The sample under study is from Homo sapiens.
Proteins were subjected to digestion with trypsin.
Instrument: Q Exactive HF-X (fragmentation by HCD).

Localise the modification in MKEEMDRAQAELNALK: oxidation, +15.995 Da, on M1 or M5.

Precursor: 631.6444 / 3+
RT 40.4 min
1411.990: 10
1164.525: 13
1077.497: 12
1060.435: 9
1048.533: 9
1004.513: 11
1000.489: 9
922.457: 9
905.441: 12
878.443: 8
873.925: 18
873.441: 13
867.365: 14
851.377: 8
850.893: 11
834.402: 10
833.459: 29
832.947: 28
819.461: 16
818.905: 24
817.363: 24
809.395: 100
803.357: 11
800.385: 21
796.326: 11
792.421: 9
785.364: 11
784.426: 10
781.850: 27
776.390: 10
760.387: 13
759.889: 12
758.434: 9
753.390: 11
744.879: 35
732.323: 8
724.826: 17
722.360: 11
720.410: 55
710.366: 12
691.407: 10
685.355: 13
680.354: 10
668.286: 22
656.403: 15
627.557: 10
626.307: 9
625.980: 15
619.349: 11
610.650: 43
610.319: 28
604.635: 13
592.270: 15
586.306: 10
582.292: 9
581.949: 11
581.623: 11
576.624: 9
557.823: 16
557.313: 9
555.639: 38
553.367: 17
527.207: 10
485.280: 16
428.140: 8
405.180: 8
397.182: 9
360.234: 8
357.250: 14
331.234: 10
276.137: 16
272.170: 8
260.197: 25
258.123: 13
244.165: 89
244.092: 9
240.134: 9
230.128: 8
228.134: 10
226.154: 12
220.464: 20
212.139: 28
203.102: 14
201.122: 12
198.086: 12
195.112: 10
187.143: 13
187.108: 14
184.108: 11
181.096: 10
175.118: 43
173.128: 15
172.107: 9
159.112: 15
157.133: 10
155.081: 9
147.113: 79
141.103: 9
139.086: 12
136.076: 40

The answer is M1, corresponding to M[Oxidation]KEEMDRAQAELNALK. Compatible with b2 at 276.137, y13++ at 744.879 and y14++ at 809.395: M1. Not compatible: M5.

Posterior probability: 99%
Ion assignments: 147.113 y1, 260.197 y2, 331.234 y3, 758.434 y7, 557.313 y10++, 680.354 y12++, 744.879 y13++, 809.395 y14++, 873.441 y15++, 276.137 b2, 405.180 b3, 668.286 b11++, 724.826 b12++, 781.850 b13++, 817.363 b14++, 800.385 y14-H2O++, 212.139 b2-CH4SO, 258.123 b2-H2O